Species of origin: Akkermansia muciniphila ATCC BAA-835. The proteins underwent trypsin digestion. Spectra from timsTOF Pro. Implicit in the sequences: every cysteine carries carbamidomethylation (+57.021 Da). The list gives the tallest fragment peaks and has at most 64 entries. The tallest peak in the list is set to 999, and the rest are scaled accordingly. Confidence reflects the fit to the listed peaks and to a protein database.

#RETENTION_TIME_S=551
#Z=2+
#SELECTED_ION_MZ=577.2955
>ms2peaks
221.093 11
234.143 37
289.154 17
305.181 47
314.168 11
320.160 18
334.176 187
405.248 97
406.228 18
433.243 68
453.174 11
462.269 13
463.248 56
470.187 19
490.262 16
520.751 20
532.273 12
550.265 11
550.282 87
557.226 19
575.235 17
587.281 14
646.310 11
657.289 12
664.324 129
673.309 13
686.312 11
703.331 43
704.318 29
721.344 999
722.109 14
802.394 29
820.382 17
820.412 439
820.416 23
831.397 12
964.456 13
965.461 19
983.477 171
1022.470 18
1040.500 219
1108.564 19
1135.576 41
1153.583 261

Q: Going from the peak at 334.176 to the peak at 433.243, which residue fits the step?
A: A difference of 99.067 is observed; it matches valine (V), residue mass 99.068.

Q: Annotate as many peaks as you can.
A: {"int. GY": 221.093, "y2+": 234.143, "y3+": 305.181, "int. GYV": 320.160, "b3+": 334.176, "a4+": 405.248, "y4+": 406.228, "b4+": 433.243, "a5+": 462.269, "y5+": 463.248, "b5+": 490.262, "y11++": 520.751, "y6-H2O+": 532.273, "y6+": 550.282, "b6-NH3+": 587.281, "y7-H2O+": 646.310, "y7+": 664.324, "y8-H2O+": 703.331, "y8-NH3+": 704.318, "y8+": 721.344, "y9-H2O+": 802.394, "y9+": 820.416, "b9-H2O+": 831.397, "y10-H2O+": 965.461, "y10+": 983.477, "y11+": 1040.500, "precursor+": 1153.583}

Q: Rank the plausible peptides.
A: IGYVGNSGTASK
Assignment confidence: 0.99

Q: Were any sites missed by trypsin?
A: It has none.

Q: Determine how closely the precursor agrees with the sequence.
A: The deviation from the calculated m/z of 577.2960 is -0.9 ppm.